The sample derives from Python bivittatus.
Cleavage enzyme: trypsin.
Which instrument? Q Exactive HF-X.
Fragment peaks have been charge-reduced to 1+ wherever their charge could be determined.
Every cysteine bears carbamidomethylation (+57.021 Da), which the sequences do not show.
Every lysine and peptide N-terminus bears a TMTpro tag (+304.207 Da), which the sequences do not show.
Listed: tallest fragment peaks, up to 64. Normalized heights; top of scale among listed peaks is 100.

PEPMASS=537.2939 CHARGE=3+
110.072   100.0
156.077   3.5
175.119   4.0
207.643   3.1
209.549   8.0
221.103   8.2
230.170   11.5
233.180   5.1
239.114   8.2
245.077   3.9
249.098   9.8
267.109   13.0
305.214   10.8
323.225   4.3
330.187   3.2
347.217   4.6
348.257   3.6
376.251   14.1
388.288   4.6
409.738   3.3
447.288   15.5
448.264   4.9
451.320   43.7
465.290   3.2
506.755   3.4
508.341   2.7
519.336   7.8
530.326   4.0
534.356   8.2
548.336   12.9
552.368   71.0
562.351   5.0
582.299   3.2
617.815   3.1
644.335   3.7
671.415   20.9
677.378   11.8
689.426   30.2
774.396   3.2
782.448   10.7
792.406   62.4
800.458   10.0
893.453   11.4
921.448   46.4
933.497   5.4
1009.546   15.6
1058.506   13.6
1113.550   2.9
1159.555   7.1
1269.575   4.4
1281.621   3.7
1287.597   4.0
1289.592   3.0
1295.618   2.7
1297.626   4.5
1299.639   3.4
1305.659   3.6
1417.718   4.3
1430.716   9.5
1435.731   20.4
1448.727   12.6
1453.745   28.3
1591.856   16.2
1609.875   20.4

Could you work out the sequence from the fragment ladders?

A precursor at m/z 537.2939 with charge 3+ means a neutral mass of 1608.860 Da.

y series, reading in from the C-terminus, initial value water plus a proton (19.018):
y1 451.320: +432.302 = K(+304.21)
y2 552.368: +101.048 = T
y3 689.426: +137.058 = H
y5 933.497: +244.071 = a gap, perhaps D + E, or M(+15.99) + P
Final y -> MH+: 676.37 = a gap consistent with W + W, after taking off the terminal +304.21

b-ion series, N-terminus onward, starting at 1.007 (a proton):
b1 376.251: +375.244 = A with the terminal +304.21
b2 447.288: +71.037 = A
b3 548.336: +101.048 = T
b4 677.378: +129.042 = E
b5 792.406: +115.028 = D
b6 921.448: +129.042 = E
b7 1058.506: +137.058 = H
b8 1159.555: +101.049 = T
MH+ minus water minus the last b ion: 432.30 = K(+304.21)

Peptide matched to the spectrum: AATEDEHTK, computed mass 1608.860 Da.

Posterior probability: 99%
Fragment annotation: 110.072 = H immonium | 221.103 = internal-HT-H2O | 239.114 = internal-HT | 245.077 = internal-ED | 249.098 = internal-EH-H2O | 267.109 = internal-EH | 305.214 = cleaved tag | 348.257 = a1 | 376.251 = b1 | 409.738 = y4++ | 447.288 = b2 | 451.320 = y1 | 530.326 = b3-H2O | 534.356 = y2-H2O | 548.336 = b3 | 552.368 = y2 | 582.299 = y7++ | 617.815 = y8++ | 671.415 = y3-H2O | 677.378 = b4 | 689.426 = y3 | 774.396 = b5-H2O | 792.406 = b5 | 800.458 = y4-H2O | 893.453 = a6 | 921.448 = b6 | 933.497 = y5 | 1058.506 = b7 | 1159.555 = b8 | 1609.875 = precursor